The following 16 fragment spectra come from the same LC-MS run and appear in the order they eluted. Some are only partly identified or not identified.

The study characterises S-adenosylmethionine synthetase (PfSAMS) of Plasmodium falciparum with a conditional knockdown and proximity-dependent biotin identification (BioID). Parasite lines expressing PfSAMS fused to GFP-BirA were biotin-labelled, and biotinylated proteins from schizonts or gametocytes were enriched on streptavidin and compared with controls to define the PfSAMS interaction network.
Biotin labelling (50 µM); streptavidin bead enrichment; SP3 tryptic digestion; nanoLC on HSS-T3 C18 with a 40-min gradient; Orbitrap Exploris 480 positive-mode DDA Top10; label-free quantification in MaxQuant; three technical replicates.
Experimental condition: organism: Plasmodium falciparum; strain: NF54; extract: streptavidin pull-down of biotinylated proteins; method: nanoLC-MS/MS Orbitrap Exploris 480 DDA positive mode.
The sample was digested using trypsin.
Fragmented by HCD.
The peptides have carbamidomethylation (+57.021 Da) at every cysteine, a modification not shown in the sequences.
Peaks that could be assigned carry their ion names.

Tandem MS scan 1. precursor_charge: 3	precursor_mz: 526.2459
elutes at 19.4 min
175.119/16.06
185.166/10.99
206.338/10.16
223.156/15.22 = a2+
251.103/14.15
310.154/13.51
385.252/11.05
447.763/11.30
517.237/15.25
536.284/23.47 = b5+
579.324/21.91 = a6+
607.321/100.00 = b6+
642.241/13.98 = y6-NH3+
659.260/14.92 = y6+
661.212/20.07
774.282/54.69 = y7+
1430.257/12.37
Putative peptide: HIIGDAPVDGCTHAN (prob. 0.90)
Formula: C65H101N21O23S | Backbone bonds with an ion: 4 of 14

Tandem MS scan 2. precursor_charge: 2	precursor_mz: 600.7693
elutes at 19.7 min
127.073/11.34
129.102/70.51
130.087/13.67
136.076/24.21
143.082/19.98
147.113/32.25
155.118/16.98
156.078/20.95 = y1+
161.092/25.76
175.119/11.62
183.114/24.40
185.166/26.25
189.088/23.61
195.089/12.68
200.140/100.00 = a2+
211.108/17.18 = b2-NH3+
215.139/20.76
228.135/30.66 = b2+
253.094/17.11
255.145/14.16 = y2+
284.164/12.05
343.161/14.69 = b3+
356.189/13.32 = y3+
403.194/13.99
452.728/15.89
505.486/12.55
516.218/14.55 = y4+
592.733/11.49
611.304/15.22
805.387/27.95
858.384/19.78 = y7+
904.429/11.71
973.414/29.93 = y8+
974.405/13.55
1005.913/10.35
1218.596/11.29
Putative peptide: NLDVNECTVH (prob. 0.99)
Formula: C48H77N15O19S | Backbone bonds with an ion: 6 of 9

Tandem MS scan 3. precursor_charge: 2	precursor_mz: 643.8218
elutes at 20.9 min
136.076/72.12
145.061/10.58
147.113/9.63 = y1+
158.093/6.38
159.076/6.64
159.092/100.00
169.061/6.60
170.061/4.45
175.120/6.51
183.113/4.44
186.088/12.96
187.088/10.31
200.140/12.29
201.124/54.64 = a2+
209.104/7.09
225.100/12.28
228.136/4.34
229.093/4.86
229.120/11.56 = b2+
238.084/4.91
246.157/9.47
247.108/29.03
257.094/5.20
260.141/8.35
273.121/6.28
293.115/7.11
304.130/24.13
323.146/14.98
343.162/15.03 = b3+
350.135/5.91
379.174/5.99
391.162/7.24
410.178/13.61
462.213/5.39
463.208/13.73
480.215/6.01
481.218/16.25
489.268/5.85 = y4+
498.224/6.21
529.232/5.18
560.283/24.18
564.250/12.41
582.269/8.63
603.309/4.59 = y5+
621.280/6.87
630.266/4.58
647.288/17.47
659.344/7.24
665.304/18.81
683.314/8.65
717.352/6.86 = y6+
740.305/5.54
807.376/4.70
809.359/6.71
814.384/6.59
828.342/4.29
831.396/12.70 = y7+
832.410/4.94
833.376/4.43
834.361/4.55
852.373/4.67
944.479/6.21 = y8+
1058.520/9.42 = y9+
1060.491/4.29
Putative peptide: DINLNNNN[+0.9840]NIK (prob. 0.55) / DINLNNNNN[+0.9840]IK (prob. 0.30) / DINLNNN[+0.9840]NNIK (prob. 0.05)
The doubt is over which residue is modified.

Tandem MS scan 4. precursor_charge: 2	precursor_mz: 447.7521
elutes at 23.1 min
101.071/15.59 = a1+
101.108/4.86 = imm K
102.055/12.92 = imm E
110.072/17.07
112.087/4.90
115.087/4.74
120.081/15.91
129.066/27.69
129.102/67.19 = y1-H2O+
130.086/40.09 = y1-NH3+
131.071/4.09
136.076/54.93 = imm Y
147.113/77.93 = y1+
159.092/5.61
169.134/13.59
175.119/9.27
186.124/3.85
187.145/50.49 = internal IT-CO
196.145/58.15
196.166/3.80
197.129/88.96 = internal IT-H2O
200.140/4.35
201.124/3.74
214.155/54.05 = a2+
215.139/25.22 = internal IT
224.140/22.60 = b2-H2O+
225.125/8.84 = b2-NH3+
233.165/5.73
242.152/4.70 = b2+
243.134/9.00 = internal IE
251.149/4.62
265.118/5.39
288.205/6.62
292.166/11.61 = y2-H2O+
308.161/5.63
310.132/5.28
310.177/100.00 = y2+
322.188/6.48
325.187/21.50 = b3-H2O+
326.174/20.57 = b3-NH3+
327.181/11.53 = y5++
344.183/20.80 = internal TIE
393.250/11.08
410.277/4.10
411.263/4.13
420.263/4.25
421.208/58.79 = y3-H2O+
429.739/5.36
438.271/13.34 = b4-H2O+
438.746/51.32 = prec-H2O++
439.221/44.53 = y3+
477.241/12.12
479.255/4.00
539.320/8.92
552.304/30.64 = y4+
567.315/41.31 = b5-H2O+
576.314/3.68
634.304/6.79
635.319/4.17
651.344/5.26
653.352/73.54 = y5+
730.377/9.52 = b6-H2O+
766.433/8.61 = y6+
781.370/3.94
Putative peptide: QITIEYK (prob. 0.85) / QITLEYK (prob. 0.15)
The sequence fits with Ile and with Leu.
Formula: C41H67N9O13 | Backbone bonds with an ion: 6 of 6

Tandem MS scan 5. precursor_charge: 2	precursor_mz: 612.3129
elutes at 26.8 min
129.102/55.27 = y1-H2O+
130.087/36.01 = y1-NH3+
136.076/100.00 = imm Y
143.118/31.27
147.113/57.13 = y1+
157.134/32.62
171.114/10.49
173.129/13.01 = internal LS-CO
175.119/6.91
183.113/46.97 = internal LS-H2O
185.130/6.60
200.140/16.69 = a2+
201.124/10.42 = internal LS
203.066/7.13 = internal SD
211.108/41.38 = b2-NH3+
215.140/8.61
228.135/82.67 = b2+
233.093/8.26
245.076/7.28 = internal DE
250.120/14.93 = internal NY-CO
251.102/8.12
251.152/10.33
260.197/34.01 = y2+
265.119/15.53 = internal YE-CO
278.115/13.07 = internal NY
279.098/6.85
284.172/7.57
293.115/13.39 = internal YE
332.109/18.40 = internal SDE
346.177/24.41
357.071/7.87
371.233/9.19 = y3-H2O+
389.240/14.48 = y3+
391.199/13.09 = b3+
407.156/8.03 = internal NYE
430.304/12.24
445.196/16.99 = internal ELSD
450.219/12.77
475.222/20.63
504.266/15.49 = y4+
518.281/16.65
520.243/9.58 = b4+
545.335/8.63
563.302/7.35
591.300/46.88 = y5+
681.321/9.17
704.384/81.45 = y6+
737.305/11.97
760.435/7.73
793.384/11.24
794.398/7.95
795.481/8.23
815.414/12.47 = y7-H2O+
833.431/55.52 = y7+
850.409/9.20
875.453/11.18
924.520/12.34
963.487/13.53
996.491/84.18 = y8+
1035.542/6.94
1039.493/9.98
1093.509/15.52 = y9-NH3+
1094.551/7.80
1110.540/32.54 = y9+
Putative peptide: LNYELSDEIK (prob. 0.99)
Formula: C54H86N12O20 | Backbone bonds with an ion: 9 of 9

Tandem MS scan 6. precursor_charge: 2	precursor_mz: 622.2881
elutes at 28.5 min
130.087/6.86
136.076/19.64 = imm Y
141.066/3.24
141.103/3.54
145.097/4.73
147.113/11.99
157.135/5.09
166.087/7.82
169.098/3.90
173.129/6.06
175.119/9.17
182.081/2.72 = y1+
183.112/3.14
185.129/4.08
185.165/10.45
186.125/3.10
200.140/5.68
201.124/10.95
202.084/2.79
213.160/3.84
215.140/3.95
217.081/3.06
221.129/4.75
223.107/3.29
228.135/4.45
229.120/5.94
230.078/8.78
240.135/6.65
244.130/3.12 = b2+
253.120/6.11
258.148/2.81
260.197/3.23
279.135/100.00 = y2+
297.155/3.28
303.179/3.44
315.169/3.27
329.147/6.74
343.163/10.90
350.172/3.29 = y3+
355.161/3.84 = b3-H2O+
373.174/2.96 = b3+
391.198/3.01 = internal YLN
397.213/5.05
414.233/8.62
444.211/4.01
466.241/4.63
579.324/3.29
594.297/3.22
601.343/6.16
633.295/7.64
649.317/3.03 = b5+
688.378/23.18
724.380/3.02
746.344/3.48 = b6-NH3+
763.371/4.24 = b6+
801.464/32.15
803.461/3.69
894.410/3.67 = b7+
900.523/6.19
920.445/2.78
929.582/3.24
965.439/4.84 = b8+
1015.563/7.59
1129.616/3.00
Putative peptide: DKEYLNMAPY (prob. 0.99)
Formula: C56H82N12O18S | Backbone bonds with an ion: 7 of 9

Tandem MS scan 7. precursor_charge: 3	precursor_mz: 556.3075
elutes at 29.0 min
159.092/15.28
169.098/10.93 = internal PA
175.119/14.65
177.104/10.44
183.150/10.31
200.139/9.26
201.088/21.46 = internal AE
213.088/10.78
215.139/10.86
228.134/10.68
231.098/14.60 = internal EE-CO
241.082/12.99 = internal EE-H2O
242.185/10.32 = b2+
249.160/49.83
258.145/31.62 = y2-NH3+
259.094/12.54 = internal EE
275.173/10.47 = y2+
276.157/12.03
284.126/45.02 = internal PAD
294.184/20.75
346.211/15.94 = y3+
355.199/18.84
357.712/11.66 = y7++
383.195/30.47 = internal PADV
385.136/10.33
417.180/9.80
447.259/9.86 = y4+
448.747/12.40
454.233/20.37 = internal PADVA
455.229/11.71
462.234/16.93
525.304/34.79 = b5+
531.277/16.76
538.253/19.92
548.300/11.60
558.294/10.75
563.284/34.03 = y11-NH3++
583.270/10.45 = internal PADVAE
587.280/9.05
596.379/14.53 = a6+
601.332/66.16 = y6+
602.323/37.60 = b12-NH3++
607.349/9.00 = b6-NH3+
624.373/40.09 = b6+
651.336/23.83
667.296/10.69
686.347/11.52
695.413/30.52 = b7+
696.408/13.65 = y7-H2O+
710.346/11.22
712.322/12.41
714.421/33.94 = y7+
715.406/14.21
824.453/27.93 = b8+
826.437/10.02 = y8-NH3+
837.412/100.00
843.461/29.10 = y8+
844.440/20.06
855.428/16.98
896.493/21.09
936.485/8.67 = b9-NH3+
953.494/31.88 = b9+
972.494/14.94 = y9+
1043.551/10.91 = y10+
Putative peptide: KLPADVAEELAT[-18.0106]TAQK (prob. 0.65) / anything else (prob. 0.35)

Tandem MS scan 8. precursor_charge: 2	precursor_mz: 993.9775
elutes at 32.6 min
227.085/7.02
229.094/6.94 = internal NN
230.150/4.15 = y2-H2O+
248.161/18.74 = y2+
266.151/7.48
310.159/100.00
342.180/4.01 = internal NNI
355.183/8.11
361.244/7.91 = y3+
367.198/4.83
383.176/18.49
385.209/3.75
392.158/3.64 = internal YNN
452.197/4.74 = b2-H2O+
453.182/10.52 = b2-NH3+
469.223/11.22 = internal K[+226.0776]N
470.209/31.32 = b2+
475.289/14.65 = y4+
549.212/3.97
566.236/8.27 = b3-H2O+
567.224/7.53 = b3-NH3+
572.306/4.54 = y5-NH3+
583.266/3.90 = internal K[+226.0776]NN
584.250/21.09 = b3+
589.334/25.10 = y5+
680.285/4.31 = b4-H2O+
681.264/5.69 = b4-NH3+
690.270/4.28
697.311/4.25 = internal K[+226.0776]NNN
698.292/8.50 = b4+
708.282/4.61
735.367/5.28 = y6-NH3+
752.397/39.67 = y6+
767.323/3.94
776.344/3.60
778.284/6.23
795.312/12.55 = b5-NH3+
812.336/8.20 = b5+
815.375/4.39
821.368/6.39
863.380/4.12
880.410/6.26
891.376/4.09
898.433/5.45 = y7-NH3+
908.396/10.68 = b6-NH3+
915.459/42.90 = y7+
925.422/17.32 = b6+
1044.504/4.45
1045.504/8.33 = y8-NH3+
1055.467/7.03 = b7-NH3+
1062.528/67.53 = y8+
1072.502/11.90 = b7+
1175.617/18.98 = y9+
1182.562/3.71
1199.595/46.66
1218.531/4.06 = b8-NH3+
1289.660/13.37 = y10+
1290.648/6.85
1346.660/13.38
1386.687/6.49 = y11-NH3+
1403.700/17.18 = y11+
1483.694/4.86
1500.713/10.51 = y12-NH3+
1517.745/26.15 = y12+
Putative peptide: DK[+226.0776]NNNIFYYNNLTK (prob. 0.90)
Formula: C89H131N23O27S | Backbone bonds with an ion: 11 of 13

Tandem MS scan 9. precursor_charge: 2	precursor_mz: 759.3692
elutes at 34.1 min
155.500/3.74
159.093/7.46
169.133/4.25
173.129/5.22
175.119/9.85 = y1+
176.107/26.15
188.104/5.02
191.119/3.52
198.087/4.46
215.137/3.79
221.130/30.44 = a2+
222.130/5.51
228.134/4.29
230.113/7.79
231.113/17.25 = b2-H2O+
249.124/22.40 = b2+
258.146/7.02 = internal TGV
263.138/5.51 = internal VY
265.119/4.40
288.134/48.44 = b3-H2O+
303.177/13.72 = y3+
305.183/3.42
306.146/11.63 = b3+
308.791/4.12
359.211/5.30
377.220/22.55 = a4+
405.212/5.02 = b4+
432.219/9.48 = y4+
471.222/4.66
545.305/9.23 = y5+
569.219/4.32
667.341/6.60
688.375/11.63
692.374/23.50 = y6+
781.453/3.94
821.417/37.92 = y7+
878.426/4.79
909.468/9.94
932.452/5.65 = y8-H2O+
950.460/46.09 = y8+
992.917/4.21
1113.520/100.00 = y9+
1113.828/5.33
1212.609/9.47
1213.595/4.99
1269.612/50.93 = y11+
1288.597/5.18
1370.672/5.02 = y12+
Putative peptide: FTGVYEEFIEGAR (prob. 0.99)
Formula: C70H100N16O22 | Backbone bonds with an ion: 11 of 12

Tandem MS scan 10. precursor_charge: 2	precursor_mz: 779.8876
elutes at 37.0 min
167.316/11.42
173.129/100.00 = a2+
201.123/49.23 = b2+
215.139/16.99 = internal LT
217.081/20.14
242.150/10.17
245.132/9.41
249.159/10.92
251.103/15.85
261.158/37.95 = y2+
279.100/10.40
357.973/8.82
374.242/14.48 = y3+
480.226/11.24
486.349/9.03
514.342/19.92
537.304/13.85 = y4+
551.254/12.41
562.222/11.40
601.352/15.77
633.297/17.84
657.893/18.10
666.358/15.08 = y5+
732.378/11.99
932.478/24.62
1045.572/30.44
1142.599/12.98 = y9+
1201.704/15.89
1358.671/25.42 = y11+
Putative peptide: SLTDTDFLEYINK (prob. 0.90)
Formula: C70H107N15O25 | Backbone bonds with an ion: 6 of 12

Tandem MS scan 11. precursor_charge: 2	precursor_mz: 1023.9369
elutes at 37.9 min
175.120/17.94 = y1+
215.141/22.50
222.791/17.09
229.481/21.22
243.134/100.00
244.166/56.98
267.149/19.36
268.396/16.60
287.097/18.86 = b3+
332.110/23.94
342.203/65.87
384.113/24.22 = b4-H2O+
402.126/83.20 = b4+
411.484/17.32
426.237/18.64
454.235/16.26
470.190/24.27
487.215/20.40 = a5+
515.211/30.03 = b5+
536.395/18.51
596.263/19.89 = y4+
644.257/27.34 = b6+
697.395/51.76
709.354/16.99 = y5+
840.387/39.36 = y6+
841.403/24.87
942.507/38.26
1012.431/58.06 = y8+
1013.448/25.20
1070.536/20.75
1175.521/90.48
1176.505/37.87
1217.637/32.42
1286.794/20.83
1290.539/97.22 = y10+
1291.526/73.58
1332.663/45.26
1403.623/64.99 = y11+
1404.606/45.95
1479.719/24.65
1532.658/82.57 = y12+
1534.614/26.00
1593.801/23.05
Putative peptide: N[+0.9840]GNDIEIDYGDMINCFR (prob. 0.80) / NGN[+0.9840]DIEIDYGDMINCFR (prob. 0.15)
The doubt is over which residue is modified.

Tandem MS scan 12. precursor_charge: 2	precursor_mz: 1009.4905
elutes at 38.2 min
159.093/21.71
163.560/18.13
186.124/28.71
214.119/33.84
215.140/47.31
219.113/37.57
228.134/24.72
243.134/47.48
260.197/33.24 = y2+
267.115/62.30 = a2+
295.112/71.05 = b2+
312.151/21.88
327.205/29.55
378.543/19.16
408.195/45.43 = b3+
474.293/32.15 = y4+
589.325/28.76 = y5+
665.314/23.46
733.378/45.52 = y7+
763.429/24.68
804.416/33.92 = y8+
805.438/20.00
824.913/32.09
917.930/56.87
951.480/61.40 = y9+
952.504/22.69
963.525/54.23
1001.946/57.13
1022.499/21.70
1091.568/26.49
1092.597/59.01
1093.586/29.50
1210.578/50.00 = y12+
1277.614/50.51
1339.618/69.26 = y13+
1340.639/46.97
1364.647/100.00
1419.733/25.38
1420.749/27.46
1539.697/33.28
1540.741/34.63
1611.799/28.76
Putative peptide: YMIATVEGMAFAGSN[+0.9840]DVLK (prob. 0.98)
Formula: C89H140N20O29S2 | Backbone bonds with an ion: 10 of 18

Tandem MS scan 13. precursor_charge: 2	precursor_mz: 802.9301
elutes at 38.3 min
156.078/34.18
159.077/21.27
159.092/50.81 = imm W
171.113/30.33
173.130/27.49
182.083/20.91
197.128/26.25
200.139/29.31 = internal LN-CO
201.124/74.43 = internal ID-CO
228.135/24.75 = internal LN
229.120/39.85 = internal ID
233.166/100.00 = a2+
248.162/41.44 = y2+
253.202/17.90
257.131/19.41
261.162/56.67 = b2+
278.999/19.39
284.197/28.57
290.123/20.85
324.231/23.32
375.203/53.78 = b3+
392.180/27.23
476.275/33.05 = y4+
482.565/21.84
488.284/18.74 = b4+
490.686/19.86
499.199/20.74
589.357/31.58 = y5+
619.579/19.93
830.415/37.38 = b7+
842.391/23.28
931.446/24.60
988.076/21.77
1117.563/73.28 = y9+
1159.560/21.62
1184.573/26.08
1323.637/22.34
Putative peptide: FLNINNNWIDITK (prob. 0.99)
Formula: C74H113N19O21 | Backbone bonds with an ion: 7 of 12

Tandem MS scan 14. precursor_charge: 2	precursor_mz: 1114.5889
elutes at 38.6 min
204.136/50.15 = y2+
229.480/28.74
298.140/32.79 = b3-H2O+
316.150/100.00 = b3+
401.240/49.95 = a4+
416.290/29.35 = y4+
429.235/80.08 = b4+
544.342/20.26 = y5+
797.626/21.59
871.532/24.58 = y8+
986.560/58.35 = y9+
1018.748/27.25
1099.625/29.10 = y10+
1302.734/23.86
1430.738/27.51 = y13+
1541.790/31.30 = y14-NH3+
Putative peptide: ISDILQQESDLN[+0.9840]DIVQLVGK (prob. 0.90)
Formula: C96H162N24O36 | Backbone bonds with an ion: 9 of 19

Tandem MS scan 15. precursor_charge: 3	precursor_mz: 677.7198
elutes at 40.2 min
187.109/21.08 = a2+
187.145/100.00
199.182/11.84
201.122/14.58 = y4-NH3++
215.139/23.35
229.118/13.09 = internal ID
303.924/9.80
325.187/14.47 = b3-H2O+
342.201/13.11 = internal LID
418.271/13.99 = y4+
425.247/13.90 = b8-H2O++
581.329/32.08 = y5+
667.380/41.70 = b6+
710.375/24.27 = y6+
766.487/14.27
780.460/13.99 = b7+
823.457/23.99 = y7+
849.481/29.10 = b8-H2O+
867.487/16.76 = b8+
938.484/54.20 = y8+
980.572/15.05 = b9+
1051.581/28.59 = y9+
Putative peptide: DVKPINISLIDLEYTAVK (prob. 0.99)
Formula: C93H155N21O29 | Backbone bonds with an ion: 9 of 17

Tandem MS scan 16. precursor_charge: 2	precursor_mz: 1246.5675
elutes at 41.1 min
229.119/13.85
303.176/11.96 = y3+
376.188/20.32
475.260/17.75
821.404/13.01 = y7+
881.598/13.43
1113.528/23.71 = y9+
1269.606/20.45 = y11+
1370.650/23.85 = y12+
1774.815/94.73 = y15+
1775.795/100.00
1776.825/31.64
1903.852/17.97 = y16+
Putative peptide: LMDTQEPCFTGVYEEFIEGAR (prob. 0.90)
Formula: C109H162N26O37S2 | Backbone bonds with an ion: 7 of 20